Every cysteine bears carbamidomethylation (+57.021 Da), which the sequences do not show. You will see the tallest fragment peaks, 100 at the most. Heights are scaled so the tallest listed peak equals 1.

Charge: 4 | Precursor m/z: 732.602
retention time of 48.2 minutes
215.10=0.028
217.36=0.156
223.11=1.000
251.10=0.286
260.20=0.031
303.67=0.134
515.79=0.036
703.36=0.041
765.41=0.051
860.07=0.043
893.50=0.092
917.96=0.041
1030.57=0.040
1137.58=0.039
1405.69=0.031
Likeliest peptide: SYVDSNDANKTVNNPDYHKVYDQIK (confidence 0.90)
Modifications: none
Formula: C127H191N35O45
Matched intensity: 82%
Cleavages seen: 7 of 24
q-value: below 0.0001
From protein: Cell division protein FtsX (ftsX, Q8DTL1)
Location: 74-98
Taxon: Streptococcus mutans
Matched peaks: 215.10 is internal VD, 223.11 is a2, 251.10 is b2, 260.20 is y2, 515.79 is y8++, 703.36 is y11++, 765.41 is y6, 860.07 is y22+++, 893.50 is y7, 1030.57 is y8, 1405.69 is y11

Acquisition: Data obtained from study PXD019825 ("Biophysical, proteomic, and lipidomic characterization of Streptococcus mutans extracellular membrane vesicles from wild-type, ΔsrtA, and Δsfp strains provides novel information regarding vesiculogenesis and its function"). Organism: Streptococcus mutans serotype C. Conditions of this sample: material: cytoplasmic membrane; medium: Terleckyj defined medium; genotype: wild type. enzyme=trypsin. Mass spectrometer used: Q Exactive HF.